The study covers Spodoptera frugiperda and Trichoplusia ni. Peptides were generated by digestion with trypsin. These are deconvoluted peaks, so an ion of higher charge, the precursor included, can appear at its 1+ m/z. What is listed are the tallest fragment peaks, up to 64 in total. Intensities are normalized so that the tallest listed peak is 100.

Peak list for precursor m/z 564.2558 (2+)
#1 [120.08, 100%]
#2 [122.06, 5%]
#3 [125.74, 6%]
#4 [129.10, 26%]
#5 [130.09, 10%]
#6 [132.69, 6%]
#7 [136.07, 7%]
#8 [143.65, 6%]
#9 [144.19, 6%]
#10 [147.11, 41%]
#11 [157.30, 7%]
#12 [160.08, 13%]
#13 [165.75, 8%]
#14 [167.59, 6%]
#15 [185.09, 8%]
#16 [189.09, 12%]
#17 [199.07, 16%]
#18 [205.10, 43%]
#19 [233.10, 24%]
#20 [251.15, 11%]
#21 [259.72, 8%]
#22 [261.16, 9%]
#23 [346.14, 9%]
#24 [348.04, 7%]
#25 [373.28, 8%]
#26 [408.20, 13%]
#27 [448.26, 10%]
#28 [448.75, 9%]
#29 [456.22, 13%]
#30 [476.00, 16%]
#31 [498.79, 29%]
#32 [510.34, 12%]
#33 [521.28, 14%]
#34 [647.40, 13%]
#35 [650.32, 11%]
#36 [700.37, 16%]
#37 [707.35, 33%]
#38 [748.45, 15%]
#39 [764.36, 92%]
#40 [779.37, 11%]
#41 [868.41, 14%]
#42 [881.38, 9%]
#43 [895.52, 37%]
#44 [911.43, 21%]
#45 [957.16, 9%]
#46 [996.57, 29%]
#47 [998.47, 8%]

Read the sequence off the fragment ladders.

Precursor record: m/z 564.2558 | charge 2+ | neutral mass 1126.497 Da.

Reading the y ions from the C-terminus, with water plus a proton (19.018) as the start:
y1 147.11: +128.09 = K
y2 261.16: +114.05 = N
y3 408.20: +147.04 = M(+15.99)
y4 521.28: +113.08 = L/I
y5 650.32: +129.04 = E
y6 707.35: +57.03 = G
y7 764.36: +57.01 = G
y8 911.43: +147.07 = F
y9 998.47: +87.04 = S
What remains between the final y ion and the whole peptide (MH+)? 129.03 = E

The match is ESFGGELM[Oxidation]NK (calculated mass 1126.496 Da). The ladders do not distinguish L from I.

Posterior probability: 0.99
Ions assigned: y1 = 147.11 | y2 = 261.16 | y3 = 408.20 | y4 = 521.28 | y5 = 650.32 | y6 = 707.35 | y7 = 764.36 | y8 = 911.43 | y8(2+) = 456.22 | y9 = 998.47 | y1-18 = 129.10 | y1-17 = 130.09 | y7-64 = 700.37 | b2-18 = 199.07 | b3-18 = 346.14 | a2 = 189.09 | immonium F = 120.08